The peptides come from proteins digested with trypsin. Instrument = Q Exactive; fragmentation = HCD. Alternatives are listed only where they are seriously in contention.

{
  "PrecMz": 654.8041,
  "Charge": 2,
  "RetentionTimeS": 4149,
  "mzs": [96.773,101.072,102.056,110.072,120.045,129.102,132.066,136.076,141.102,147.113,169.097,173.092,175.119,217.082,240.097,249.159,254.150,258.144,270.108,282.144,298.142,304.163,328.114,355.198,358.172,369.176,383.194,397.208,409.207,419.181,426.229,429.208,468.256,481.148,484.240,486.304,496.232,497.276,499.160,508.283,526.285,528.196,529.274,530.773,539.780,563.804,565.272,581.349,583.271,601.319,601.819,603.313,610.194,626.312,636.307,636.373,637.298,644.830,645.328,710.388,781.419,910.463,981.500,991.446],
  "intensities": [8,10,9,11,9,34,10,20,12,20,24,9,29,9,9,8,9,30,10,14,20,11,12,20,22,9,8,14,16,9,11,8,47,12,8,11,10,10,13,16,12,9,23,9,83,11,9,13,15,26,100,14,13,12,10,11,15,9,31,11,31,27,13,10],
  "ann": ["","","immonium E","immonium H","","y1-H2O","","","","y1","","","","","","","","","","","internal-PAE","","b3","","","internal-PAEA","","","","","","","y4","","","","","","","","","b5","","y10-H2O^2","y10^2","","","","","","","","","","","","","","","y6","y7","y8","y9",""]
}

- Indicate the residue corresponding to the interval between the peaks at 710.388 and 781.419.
  The gap comes to 71.031. The residue that fits is alanine (A), residue mass 71.037.

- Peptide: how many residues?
  The peptide is 12 residues long.

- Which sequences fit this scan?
  #1 DDPAEAEIPSHK (90%)

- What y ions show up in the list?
  y1, y4, y6, y7, y8, y9 and y10.